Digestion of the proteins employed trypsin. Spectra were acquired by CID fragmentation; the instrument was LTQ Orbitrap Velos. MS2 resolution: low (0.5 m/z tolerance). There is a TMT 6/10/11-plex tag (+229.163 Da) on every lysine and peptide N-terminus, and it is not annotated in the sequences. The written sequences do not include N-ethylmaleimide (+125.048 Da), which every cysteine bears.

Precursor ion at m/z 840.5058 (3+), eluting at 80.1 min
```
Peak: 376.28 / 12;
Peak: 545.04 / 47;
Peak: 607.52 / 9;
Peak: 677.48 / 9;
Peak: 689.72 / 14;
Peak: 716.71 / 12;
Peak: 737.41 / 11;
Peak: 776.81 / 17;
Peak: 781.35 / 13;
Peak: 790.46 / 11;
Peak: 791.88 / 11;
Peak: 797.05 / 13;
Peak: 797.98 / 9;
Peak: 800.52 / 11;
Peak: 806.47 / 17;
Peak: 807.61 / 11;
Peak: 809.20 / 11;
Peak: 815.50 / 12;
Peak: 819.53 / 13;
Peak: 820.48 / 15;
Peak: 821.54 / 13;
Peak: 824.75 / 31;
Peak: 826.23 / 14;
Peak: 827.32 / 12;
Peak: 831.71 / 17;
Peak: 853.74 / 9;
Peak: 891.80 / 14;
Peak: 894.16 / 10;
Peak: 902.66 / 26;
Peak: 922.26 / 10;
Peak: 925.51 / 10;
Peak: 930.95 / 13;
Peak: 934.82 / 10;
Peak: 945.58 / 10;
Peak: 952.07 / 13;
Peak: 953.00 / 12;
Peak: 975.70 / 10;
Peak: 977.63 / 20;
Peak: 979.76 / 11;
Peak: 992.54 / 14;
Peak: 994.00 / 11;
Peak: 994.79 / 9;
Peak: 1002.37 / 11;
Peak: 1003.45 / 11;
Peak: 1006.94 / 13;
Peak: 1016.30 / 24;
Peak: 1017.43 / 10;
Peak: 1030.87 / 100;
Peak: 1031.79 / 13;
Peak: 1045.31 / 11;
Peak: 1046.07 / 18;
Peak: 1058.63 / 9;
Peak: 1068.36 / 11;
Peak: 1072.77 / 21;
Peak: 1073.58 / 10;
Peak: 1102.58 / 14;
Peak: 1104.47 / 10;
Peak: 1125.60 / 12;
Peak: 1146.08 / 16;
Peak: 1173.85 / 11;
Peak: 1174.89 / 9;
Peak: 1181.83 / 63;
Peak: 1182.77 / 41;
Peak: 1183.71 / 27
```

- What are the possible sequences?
  #1 SLGETQLALSSDLKELK (0.99)

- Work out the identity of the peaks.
  y5²⁺	545.04
b15²⁺	1016.30
b16²⁺	1072.77
y8²⁺	689.72
y1	376.28
b12²⁺	716.71
y4	975.70

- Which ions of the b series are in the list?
  b12, b15 and b16.